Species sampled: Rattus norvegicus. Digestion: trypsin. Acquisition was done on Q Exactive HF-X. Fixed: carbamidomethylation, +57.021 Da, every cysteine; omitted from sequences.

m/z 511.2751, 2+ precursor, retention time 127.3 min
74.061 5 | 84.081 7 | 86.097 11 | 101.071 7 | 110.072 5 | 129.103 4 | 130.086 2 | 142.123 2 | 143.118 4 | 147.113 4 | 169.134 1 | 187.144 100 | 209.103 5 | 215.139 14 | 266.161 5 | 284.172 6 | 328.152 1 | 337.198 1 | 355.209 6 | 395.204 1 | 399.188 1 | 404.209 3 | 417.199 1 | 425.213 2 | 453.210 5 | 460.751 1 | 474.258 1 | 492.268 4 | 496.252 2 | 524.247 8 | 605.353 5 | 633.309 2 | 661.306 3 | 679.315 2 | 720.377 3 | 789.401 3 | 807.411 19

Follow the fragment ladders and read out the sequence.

The precursor ion (m/z 511.2751, charge 2+) has a neutral mass of 1020.536 Da.

Series: y; read from: C-terminus; start: water plus a proton (19.018):
y1 147.113: +128.095 = K
y2 284.172: +137.059 = H
y3 355.209: +71.037 = A
y4 492.268: +137.059 = H
y5 605.353: +113.085 = L/I
y6 720.377: +115.024 = D
y7 807.411: +87.034 = S
Subtracting the last y ion from MH+: 214.13 = a gap that fits L/I + T (order open)

b ions in order from the N-terminus, measured from a proton (1.007):
b2 215.139: +214.132 = a gap that fits L/I + T (order open)
b4 417.199: +202.060 = a gap that fits A + M, or D + S (order open)

Reading, N- to C-terminus: [214.132]SDLHAHK (unresolved stretches are given as masses). Any L could be I.

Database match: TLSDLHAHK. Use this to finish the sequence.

214.132: TL, 214.132 by calculation
Its calculated mass is 1020.535 Da, and the precursor gives 1020.536.

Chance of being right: 99%
Fragment ions:
ion	m/z
a2	187.14
y7	807.41
b2	215.14
immonium L/I	86.10
immonium K-NH3	84.08
y2	284.17
y3	355.21
y2-H2O	266.16
y5	605.35
a1	74.06
immonium H	110.07
internal SDLH	453.21
internal HA	209.10
y4	492.27
y1	147.11
y1-H2O	129.10
y6	720.38
y7++	404.21
y7-H2O	789.40
y1-NH3	130.09
y8++	460.75
y7-H2O++	395.20
y3-H2O	337.20
b4	417.20
b4-H2O	399.19
y4-H2O	474.26